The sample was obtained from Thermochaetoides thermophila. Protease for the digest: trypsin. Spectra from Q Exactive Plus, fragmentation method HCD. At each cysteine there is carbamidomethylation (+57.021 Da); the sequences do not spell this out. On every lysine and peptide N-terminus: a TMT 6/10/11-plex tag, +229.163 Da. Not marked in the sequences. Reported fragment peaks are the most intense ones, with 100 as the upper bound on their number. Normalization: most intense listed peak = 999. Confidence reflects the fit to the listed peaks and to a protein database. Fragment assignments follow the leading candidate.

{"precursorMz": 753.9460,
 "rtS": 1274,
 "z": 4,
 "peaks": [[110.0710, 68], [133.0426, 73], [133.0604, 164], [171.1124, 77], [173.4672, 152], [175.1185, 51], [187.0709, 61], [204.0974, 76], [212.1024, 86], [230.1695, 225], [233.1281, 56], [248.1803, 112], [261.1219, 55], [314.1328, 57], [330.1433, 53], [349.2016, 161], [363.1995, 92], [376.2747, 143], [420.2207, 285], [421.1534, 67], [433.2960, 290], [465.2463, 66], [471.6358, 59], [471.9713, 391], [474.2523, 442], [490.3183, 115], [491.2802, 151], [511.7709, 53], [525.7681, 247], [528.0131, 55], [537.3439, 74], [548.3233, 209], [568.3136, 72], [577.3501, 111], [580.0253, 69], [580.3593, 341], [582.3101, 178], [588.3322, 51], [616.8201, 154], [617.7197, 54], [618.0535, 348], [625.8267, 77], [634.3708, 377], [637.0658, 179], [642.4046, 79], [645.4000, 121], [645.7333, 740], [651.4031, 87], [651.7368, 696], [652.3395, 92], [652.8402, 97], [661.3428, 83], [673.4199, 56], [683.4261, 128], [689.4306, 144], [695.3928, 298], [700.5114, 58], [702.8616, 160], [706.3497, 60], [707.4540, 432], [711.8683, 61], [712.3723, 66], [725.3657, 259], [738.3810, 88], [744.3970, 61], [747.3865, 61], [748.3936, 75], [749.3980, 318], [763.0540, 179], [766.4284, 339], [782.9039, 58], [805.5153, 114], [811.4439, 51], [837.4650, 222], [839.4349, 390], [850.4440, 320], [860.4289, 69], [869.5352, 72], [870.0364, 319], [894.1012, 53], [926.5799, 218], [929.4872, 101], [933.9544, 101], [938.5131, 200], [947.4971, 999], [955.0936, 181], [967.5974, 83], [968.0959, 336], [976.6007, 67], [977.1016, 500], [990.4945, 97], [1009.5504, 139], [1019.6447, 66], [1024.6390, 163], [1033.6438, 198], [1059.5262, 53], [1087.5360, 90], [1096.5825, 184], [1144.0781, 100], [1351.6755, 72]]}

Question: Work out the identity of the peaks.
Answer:
376.2747 → y1
490.3183 → y2
577.3501 → y3
634.3708 → y4
749.3980 → y5
850.4440 → y6
947.4971 → y7
474.2523 → y7^2
700.5114 → b2
707.4540 → b7^2
471.9713 → b7^3
805.5153 → b9^2
537.3439 → b9^3
870.0364 → b10^2
580.3593 → b10^3
926.5799 → b11^2
618.0535 → b11^3
977.1016 → b12^2
651.7368 → b12^3
1033.6438 → b13^2
689.4306 → b13^3
929.4872 → y7-18
465.2463 → y7-18^2
968.0959 → b12-18^2
1024.6390 → b13-18^2
314.1328 → int PTD
811.4439 → int PGSKDP
230.1695 → intact tag

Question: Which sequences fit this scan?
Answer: LKPGSKDPVEITLPTDGSNK
Certainty: almost certain
Probably co-isolated: FNPHNPNLSATAAFDGK, charge 3, m/z 753.73; its peaks: y2 433.2960, b2 491.2802, y3 548.3233, b3 588.3322, y4 695.3928, y5 766.4284, y6 837.4650, b5 839.4349, y7 938.5131, y8 1009.5504, y9 1096.5825